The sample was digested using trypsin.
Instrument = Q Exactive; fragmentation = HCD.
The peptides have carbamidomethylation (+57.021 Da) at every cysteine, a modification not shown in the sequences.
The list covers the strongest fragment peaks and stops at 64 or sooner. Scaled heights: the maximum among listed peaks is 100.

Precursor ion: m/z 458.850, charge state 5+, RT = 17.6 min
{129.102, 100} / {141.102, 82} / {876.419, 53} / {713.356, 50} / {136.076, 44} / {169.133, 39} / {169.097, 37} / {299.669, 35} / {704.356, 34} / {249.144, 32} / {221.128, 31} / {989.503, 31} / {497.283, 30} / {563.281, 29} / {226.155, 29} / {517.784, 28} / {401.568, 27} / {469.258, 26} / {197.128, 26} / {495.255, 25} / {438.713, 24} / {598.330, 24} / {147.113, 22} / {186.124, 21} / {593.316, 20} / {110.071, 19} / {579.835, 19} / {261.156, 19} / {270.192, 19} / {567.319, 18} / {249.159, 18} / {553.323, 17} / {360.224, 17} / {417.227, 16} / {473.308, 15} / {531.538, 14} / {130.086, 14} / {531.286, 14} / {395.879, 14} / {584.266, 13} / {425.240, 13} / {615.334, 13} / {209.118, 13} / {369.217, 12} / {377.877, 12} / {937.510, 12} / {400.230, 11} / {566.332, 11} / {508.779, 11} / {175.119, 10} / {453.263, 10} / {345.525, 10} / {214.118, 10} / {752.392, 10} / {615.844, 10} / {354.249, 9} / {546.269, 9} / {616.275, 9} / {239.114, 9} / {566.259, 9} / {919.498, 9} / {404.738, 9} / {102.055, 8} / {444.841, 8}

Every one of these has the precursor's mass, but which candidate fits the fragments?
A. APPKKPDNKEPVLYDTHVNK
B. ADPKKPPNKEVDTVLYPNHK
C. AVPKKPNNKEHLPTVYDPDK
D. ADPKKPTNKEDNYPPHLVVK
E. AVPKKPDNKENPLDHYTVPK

Option A, APPKKPDNKEPVLYDTHVNK. Ion types: b and y; matched: 15 for A, 3 for B, 1 for C, 1 for D and 1 for E.

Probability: 99%
Annotation:
147.113	y1
261.156	y2
360.224	y3
497.283	y4
249.144	y4++
598.330	y5
299.669	y5++
713.356	y6
876.419	y7
438.713	y7++
989.503	y8
495.255	y8++
593.316	y10++
395.879	y10+++
169.097	b2
129.102	y1-H2O
130.086	y1-NH3
141.102	a2
169.133	internal PV-CO
186.124	internal VN-CO
197.128	internal PV
214.118	internal VN
226.155	internal PK
239.114	internal TH
354.249	internal PKK
566.332	internal PKKPD
584.266	internal PDNKE
102.055	imm. E
110.071	imm. H
136.076	imm. Y